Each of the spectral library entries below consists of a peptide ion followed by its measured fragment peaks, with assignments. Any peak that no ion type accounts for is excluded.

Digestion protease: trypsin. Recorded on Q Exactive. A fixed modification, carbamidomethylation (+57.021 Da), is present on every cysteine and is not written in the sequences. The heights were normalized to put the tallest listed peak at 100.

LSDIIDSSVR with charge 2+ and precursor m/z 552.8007
m=112.0876;h=9 Imm-R-NH3
m=173.1286;h=36 a2
m=175.1195;h=95 y1
m=201.1241;h=80 b2
m=229.1187;h=13 internal-DI
m=257.1622;h=23 y2-NH3
m=274.1886;h=14 y2
m=298.1412;h=53 b3-H2O
m=316.1512;h=59 b3
m=448.2532;h=100 y4
m=563.2811;h=59 y5
m=676.3660;h=86 y6
m=904.4750;h=56 y8
m=991.5043;h=62 y9
Match confidence: 99%

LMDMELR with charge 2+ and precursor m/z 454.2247
m=102.0558;h=8 Imm-E
m=104.0538;h=22 Imm-M
m=112.0876;h=5 Imm-R-NH3
m=158.0931;h=18 y1-NH3
m=175.1198;h=48 y1
m=215.1400;h=24 internal-EL-CO
m=217.1375;h=45 a2
m=219.0806;h=20 internal-MD-CO
m=243.1345;h=7 internal-EL
m=245.1315;h=3 b2
m=247.0755;h=18 internal-MD
m=261.0903;h=6 internal-ME
m=271.1770;h=14 y2-NH3
m=288.2038;h=56 y2
m=360.1587;h=2 b3
m=376.1185;h=15 internal-DME
m=417.2470;h=5 y3
m=548.2869;h=58 y4
m=646.2924;h=5 y5-NH3
m=663.3136;h=100 y5
m=794.3533;h=50 y6
Match confidence: 99%

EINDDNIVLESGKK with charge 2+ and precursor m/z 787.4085
m=102.0549;h=14 a1
m=129.1027;h=41 y1-H2O
m=130.0864;h=5 y1-NH3
m=147.1126;h=13 y1
m=186.1238;h=13 internal-GK
m=200.1405;h=3 internal-IN-CO
m=202.0799;h=3 internal-ND-CO
m=215.1393;h=100 a2
m=225.1238;h=5 b2-H2O
m=228.1344;h=5 internal-IN
m=230.0773;h=15 internal-ND
m=243.1338;h=15 b2
m=273.1539;h=6 internal-SGK
m=275.2078;h=3 y2
m=332.2299;h=5 y3
m=339.1650;h=14 b3-H2O
m=343.1616;h=3 internal-IND
m=345.1039;h=8 internal-NDD
m=419.2612;h=35 y4
m=454.1957;h=4 b4-H2O
m=458.1898;h=3 internal-INDD
m=459.1444;h=8 internal-NDDN
m=530.2910;h=8 y5-H2O
m=548.3018;h=27 y5
m=661.3906;h=38 y6
m=684.2457;h=4 b6-NH3
m=760.4578;h=56 y7
m=796.3501;h=6 b7-H2O
m=873.5388;h=16 y8
m=987.5778;h=13 y9
m=1102.5984;h=11 y10
m=1217.6276;h=7 y11
m=1331.6738;h=19 y12
Match confidence: 99%

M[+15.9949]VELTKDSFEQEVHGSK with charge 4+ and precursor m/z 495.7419
m=102.0557;h=35 Imm-E
m=104.0538;h=12 Imm-M
m=110.0720;h=60 Imm-H
m=120.0814;h=79 Imm-F
m=129.1025;h=100 y1-H2O
m=147.1129;h=28 y1
m=183.1133;h=7 b2-CH4SO
m=219.1166;h=24 a2
m=234.1452;h=8 y2
m=282.1193;h=8 internal-HGS
m=291.1668;h=29 y3
m=339.1670;h=8 internal-QEV-H2O
m=357.1777;h=7 internal-QEV
m=376.1554;h=7 b3
m=384.1865;h=7 y7-NH3^2+
m=428.2260;h=33 y4
m=527.2908;h=11 y5
m=656.3336;h=14 y6
m=767.3656;h=8 y7-NH3
m=913.4316;h=7 y8
Match confidence: 99%

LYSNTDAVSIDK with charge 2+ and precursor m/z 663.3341
m=129.1022;h=6 y1-H2O
m=130.0861;h=4 y1-NH3
m=136.0758;h=100 Imm-Y
m=143.1179;h=6 internal-AV-CO
m=147.1132;h=8 y1
m=171.1134;h=2 internal-AV
m=173.1282;h=2 internal-SI-CO
m=187.0719;h=2 internal-DA
m=201.1240;h=2 internal-SI
m=202.0823;h=5 internal-SN
m=216.0985;h=2 internal-NT
m=223.1074;h=5 internal-YS-CO
m=244.1312;h=1 y2-H2O
m=249.1601;h=55 a2
m=251.1035;h=2 internal-YS
m=258.1442;h=2 internal-AVS
m=262.1400;h=16 y2
m=277.1541;h=7 b2
m=288.1186;h=2 internal-TDA
m=375.2239;h=5 y3
m=418.1541;h=2 internal-SNTD
m=462.2564;h=26 y4
m=561.3223;h=7 y5
m=632.3555;h=6 y6
m=747.3834;h=8 y7
m=848.4325;h=4 y8
m=962.4708;h=2 y9
m=1032.4832;h=4 y10-NH3
m=1049.5138;h=17 y10
Match confidence: 99%